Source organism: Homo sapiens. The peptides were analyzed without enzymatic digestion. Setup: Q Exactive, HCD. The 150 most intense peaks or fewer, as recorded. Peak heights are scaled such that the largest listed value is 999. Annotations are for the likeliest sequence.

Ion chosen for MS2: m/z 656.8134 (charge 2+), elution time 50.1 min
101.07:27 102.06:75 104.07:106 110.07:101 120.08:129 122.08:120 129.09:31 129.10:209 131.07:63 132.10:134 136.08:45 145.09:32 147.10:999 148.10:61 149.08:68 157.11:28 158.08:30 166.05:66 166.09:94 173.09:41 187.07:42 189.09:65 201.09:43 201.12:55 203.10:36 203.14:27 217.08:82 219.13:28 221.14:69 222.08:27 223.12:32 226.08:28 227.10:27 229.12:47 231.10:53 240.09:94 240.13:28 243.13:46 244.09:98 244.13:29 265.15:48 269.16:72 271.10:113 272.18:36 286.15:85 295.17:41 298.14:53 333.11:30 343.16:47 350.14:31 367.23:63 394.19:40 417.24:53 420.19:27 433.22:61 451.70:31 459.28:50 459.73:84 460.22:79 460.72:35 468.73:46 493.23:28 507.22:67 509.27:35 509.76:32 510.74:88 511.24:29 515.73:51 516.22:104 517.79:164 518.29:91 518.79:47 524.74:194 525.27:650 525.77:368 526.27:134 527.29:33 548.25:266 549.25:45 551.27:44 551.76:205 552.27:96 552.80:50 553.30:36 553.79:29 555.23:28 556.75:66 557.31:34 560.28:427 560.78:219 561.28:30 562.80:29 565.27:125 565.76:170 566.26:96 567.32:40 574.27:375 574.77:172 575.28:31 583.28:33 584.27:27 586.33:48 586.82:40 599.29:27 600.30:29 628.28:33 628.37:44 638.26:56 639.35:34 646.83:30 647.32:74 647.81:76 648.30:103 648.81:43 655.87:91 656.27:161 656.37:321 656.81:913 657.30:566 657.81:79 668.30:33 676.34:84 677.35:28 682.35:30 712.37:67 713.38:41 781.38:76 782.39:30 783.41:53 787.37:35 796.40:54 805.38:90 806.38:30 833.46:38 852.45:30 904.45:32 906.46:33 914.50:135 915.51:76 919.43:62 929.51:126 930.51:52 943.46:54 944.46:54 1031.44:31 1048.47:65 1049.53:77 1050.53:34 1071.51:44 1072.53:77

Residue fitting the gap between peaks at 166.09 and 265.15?
Peak-to-peak difference 99.06; matches valine (V), residue mass 99.07.

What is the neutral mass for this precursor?
Taking the proton mass 1.00728 off the m/z and then multiplying by 2 gives 1311.612 Da.

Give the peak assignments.
- 166.09: y1
- 265.15: y2
- 286.15: b2
- 433.22: b3
- 548.25: b4
- 676.34: b5
- 805.38: b6
- 919.43: b7
- 1048.47: b8
- 524.74: b8^2
- 574.27: b9^2
- 787.37: b6-18
- 394.19: b6-18^2
- 451.70: b7-17^2
- 1031.44: b8-17
- 515.73: b8-18^2
- 516.22: b8-17^2
- 565.27: b9-18^2
- 565.76: b9-17^2
- 647.81: prec-18^2
- 648.30: prec-17^2
- 656.81: prec^2
- 343.16: int(NEV)
- 102.06: imm E
- 120.08: imm F
- 549.25: b4 iso1
- 566.26: b9-17^2 iso1
- 574.77: b9^2 iso1
- 575.28: b9^2 iso2
- 648.81: prec-17^2 iso1
- 677.35: b5 iso1
- 806.38: b6 iso1

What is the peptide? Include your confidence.
REFDKENEVF
Posterior probability: 0.99